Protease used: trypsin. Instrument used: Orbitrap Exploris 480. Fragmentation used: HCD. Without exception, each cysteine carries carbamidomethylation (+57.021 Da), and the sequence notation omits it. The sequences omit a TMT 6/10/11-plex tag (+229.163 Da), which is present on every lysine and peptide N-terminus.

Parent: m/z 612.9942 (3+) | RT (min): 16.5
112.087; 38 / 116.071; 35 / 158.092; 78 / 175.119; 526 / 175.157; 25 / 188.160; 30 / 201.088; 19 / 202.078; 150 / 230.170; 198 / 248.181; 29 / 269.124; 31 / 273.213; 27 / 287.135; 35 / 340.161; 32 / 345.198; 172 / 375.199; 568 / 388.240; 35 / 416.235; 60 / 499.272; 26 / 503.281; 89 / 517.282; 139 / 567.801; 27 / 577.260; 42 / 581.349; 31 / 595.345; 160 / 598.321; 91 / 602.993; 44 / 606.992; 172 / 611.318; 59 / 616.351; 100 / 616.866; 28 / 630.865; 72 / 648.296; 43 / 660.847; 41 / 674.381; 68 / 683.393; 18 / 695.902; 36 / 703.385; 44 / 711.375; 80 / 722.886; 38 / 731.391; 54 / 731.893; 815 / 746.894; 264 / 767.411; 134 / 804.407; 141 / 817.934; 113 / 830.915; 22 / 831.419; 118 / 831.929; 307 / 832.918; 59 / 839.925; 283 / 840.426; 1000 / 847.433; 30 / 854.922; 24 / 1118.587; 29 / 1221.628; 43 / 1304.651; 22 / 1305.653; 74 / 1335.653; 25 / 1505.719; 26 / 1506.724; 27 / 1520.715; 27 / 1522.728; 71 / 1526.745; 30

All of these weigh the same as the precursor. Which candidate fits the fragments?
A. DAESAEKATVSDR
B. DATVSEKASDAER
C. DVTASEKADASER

The peptide is DATVSEKASDAER (B).

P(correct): 99%
Fragment ions: {"731.893": "b10(2+)", "375.199": "y3", "175.119": "y1", "831.929": "b12(2+)", "746.894": "y12(2+)", "230.170": "cleaved tag", "345.198": "b1", "606.992": "precursor-H2O(3+)", "595.345": "b7(2+)", "517.282": "b3", "767.411": "b11(2+)", "616.351": "b4", "503.281": "y7(2+)", "711.375": "y11(2+)", "158.092": "y1-NH3", "630.865": "b8(2+)", "674.381": "b9(2+)", "416.235": "b2", "611.318": "y9(2+)", "703.385": "b5", "648.296": "y6", "1221.628": "y9", "577.260": "y5", "660.847": "y10(2+)", "112.087": "imm(R-NH3)", "722.886": "b10-H2O(2+)", "287.135": "y2-NH3", "388.240": "a2", "567.801": "y8(2+)", "499.272": "b3-H2O", "201.088": "int(AE)"}